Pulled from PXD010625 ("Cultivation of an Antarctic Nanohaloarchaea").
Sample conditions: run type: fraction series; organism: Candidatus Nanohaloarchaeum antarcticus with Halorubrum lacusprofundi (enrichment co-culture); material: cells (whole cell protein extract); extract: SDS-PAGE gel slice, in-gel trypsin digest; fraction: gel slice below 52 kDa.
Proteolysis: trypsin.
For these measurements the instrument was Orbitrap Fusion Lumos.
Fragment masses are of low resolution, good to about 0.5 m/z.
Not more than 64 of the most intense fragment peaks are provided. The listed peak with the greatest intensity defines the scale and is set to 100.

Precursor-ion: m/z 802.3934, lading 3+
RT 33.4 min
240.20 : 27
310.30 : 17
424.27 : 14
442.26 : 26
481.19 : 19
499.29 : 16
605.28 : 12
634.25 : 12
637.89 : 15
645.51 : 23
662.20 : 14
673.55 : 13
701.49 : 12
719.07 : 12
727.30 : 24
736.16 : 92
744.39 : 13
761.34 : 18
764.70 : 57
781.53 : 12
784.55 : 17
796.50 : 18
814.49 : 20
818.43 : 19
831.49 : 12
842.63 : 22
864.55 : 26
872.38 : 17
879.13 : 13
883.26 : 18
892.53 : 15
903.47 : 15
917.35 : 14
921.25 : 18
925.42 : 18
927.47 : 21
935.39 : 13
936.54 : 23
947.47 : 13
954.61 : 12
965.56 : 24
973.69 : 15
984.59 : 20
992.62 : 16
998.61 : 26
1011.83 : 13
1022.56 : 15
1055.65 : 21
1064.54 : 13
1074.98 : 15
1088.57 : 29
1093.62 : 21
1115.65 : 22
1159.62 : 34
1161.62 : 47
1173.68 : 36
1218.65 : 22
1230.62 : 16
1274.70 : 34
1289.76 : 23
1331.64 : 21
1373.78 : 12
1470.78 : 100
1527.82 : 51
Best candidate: no peptide assigned
Precursor neutral mass: 2404.158 Da